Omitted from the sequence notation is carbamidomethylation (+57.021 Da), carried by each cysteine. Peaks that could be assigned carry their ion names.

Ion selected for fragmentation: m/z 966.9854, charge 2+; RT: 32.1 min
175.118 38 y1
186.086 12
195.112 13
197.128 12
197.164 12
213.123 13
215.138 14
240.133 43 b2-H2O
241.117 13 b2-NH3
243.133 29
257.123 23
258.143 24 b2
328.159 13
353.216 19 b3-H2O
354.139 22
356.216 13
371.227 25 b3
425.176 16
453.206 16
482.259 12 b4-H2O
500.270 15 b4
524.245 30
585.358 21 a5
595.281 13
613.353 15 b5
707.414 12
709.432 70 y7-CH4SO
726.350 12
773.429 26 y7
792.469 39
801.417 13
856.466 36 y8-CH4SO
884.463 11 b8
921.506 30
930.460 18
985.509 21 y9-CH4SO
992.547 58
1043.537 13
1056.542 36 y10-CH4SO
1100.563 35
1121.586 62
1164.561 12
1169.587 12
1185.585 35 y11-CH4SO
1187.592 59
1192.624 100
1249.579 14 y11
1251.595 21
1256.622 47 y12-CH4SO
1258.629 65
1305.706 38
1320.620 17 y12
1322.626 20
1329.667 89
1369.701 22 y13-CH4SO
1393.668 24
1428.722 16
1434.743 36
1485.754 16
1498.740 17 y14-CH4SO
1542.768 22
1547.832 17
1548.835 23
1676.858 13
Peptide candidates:
1) KEIELAEAEM(ox)PGLM(ox)ALR, 0.98
PTMs: oxidation on M10 and oxidation on M14
Molecular formula: C82H141N21O28S2
Calculated monoisotopic mass: 1931.9696 Da
Precursor mass error: -6.9 ppm
Intensity explained: 34%
Cleavages seen: 8 of 16
Protein: Adenosylhomocysteinase (ahcY, A5FJK3)
Apparently also in the isolation window: AANAGGVAASGLEM(ox)TQNSIR (2+, m/z 967.47): b3 257.123, b4 328.159, y10 1164.561, y11 1251.595, y12 1322.626, y13 1393.668

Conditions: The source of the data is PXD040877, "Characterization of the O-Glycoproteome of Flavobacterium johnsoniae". organism=Flavobacterium johnsoniae UW101. Conditions of this sample: strain: UW101; material: soluble fraction; extract: SDS-PAGE gel bands, trypsin digest. The digest was prepared with trypsin. The peptides were measured on Orbitrap Fusion Lumos.